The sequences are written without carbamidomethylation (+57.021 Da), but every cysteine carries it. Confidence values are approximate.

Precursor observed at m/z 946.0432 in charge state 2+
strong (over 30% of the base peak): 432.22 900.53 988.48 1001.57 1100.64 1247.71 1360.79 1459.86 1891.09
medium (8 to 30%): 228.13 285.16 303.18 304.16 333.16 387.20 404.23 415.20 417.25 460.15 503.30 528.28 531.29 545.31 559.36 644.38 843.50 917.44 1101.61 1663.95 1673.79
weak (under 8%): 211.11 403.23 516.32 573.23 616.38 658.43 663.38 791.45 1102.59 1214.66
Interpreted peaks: {"y5": 559.36, "y6": 658.43, "y8": 843.50, "y9": 900.53, "y10": 1001.57, "y11": 1100.64, "y12": 1247.71, "y13": 1360.79, "y14": 1459.86, "y16": 1663.95, "b2": 228.13, "b3": 285.16, "b4": 432.22, "b5": 531.29, "b6": 644.38, "b7": 791.45, "b2-NH3": 211.11, "b4-NH3": 415.20, "a4": 404.23, "a5": 503.30, "a6": 616.38, "parent": 1891.09, "int GFV": 304.16, "int QGF": 333.16, "int GFVI": 417.25}
Peptide matches:
1) VQGFVIFVTGGQVGQKVK: 99%
Modified residues: none
Elemental formula: C88H143N23O23
Calculated mass: 1890.0727 Da
Error: -0.5 ppm
Explained intensity: 79%
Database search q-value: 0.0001
Organism: Nitrososphaera viennensis
Residues the ladder does not order: V1-Q2, G11-Q12, G14-K18

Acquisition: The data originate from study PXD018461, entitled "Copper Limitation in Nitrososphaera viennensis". Biological source: Nitrososphaera viennensis EN76. Conditions of this sample: strain: EN76; material: cells; treatment: copper limitation (TETA chelator); time: 13 days; extract: TRIzol protein extract. Digestion was done with trypsin. Acquired on Q Exactive Plus. Fragments with a clear isotope pattern were recalculated as singly charged ions.